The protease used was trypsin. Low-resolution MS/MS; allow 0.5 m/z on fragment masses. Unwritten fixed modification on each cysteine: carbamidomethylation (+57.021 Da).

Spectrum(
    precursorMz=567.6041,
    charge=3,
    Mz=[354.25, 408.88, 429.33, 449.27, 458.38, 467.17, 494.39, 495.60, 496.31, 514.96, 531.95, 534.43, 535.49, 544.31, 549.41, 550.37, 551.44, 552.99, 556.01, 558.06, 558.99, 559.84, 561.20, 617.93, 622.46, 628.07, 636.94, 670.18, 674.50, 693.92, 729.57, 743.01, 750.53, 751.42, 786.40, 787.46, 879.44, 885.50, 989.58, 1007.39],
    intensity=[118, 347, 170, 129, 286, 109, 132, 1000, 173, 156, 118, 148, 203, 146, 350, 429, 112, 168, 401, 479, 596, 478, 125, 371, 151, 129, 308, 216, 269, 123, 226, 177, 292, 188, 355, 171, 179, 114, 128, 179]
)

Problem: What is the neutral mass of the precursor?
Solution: 1699.790 Da [(m/z − 1.00728) × 3].

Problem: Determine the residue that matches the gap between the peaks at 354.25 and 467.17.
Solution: With a residue mass of 113.08, leucine or isoleucine (L/I) matches the gap of 112.92.

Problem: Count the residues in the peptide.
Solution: Residue count: 15.

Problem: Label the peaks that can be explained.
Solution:
  495.60 y(13)^3
  617.93 y(11)^2
  786.40 y(7)
  408.88 b(7)^2
  636.94 b(11)^2
  458.38 b(8)^2
  674.50 y(12)^2
  729.57 b(13)^2
  743.01 y(13)^2
  787.46 y(7) M+1
  429.33 y(4)
  544.31 y(5)
  449.27 b(4)-H2O or b(8)-H2O^2
  693.92 b(12)^2
  354.25 b(3)
  885.50 y(8)
  467.17 b(4)

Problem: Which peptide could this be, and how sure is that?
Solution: TDHIPHDVNQDNAPK
Est. probability: 99%

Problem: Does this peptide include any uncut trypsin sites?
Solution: Missed sites: 0.

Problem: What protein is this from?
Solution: Thioredoxin domain-containing protein (A0A8W8KVI2), residues 388 to 402 (other genes whose proteins hold it: 2).

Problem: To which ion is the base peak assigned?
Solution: The m/z 495.60 peak is y(13)^3, meaning the last 13 residues (HIPHDVNQDNAPK), charge 3+.